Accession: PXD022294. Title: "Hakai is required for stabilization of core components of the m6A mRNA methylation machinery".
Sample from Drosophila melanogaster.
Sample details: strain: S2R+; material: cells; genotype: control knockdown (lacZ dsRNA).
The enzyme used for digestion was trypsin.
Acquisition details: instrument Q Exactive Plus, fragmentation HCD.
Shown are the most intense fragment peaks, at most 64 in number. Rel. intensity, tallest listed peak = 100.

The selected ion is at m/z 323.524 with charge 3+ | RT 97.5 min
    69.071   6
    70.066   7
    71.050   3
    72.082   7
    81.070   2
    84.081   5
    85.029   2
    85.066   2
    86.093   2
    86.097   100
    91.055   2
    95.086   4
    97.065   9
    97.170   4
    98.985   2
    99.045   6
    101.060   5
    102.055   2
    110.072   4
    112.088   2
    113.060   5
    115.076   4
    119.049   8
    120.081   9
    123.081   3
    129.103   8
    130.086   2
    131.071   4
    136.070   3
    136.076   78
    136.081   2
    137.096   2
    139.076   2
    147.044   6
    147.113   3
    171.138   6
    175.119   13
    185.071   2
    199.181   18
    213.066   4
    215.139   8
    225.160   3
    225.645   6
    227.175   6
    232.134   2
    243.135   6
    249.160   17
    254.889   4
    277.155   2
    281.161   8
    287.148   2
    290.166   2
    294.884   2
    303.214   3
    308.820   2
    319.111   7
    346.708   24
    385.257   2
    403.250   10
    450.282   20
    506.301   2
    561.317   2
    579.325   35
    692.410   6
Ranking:
- YIIEFKR 99%
Formula: C47H73N11O11
Calculated monoisotopic mass: 967.5491 Da
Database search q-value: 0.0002
Observed mass: 967.550 Da
Stretches of unproven order: none
Fragment assignments:
    69.071   6 (?)
    70.066   7 (?)
    71.050   3 (?)
    72.082   7 (?)
    81.070   2 (?)
    84.081   5 (immonium K-NH3)
    85.029   2 (?)
    85.066   2 (?)
    86.093   2 (?)
    86.097   100 (immonium L/I)
    91.055   2 (?)
    95.086   4 (?)
    97.065   9 (?)
    97.170   4 (?)
    98.985   2 (?)
    99.045   6 (?)
    101.060   5 (?)
    102.055   2 (immonium E)
    110.072   4 (?)
    112.088   2 (immonium R-NH3)
    113.060   5 (?)
    115.076   4 (?)
    119.049   8 (?)
    120.081   9 (immonium F)
    123.081   3 (?)
    129.103   8 (?)
    130.086   2 (?)
    131.071   4 (?)
    136.070   3 (?)
    136.076   78 (immonium Y)
    136.081   2 (?)
    137.096   2 (?)
    139.076   2 (?)
    147.044   6 (?)
    147.113   3 (?)
    171.138   6 (?)
    175.119   13 (y1)
    185.071   2 (?)
    199.181   18 (II-CO internal)
    213.066   4 (?)
    215.139   8 (IE-CO internal)
    225.160   3 (?)
    225.645   6 (y3++)
    227.175   6 (II internal)
    232.134   2 (?)
    243.135   6 (IE internal)
    249.160   17 (a2)
    254.889   4 (?)
    277.155   2 (b2)
    281.161   8 (y4-H2O++)
    287.148   2 (?)
    290.166   2 (y4++)
    294.884   2 (?)
    303.214   3 (y2)
    308.820   2 (?)
    319.111   7 (?)
    346.708   24 (y5++)
    385.257   2 (?)
    403.250   10 (y6++)
    450.282   20 (y3)
    506.301   2 (?)
    561.317   2 (y4-H2O)
    579.325   35 (y4)
    692.410   6 (y5)